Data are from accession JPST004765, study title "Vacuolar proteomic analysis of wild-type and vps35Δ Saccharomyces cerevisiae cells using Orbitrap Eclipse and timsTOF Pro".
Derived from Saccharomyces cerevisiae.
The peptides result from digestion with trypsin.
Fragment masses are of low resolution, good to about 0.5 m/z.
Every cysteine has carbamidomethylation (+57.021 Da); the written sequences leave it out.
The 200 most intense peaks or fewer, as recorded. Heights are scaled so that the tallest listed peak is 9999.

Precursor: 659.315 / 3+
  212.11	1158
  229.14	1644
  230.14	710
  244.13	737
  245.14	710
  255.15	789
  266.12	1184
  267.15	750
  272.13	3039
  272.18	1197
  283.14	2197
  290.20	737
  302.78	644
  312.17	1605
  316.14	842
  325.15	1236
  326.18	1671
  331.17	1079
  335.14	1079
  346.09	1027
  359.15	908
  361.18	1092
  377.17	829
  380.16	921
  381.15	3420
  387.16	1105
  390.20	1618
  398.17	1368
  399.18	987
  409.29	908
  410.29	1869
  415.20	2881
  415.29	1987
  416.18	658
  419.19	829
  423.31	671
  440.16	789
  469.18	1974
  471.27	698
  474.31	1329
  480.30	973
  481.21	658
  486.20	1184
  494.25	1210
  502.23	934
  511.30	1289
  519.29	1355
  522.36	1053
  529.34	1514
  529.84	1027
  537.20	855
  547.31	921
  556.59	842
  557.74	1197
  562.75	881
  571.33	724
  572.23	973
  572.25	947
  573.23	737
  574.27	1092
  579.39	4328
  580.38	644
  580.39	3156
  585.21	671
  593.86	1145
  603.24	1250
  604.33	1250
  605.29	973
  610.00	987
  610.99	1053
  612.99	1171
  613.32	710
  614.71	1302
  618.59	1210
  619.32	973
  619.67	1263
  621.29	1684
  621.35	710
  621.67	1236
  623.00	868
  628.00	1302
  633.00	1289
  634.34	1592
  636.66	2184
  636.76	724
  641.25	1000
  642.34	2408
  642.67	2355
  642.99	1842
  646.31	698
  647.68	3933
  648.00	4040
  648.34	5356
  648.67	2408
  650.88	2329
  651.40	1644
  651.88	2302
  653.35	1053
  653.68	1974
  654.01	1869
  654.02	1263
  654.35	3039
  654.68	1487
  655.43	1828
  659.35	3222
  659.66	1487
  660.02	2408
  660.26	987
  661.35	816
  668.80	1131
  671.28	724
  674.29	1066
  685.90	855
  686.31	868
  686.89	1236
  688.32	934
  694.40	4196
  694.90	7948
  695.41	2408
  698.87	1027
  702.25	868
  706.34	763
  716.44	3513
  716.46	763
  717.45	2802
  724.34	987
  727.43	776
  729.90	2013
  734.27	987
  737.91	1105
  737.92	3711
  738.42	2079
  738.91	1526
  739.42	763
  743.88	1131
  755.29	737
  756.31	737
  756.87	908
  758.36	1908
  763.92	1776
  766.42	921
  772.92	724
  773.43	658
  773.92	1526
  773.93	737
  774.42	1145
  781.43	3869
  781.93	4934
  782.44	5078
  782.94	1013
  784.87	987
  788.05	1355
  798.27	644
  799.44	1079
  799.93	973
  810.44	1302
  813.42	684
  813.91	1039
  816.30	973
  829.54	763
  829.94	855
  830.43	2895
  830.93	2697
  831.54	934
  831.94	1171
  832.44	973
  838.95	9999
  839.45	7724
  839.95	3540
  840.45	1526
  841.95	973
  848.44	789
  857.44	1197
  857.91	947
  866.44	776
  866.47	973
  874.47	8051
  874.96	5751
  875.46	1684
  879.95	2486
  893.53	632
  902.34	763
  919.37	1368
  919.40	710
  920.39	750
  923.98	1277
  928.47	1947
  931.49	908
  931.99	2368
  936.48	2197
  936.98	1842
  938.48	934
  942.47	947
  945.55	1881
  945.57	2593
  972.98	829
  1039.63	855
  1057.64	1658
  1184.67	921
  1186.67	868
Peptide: NNADSSSNEIDLHGLYVK
Confidence: firm, 99%
Molecular formula: C83H130N24O32
Cleavages seen: 14 of 17
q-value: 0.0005
Organism: Saccharomyces cerevisiae
Measured neutral mass: 1974.923 Da
Residues whose order the peaks leave open: I10-D11, Y16-K18
Explained peaks: 838.95 (y15²⁺), 874.47 (y16²⁺), 579.39 (y5), 694.40 (y12²⁺), 781.43 (y14²⁺), 737.92 (y13²⁺), 716.44 (y6), 272.13 (a3), 415.20 (b4), 650.88 (y11²⁺), 1057.64 (y9), 229.14 (b2), 529.34 (y9²⁺), 919.37 (b9), 593.86 (y10²⁺), 522.36 (y4), 502.23 (b5), 409.29 (y3), 931.49 (y17²⁺), 1186.67 (y10), 829.54 (y7), 290.20 (y5²⁺), 571.33 (b6-H2O), 580.38 (y5+i)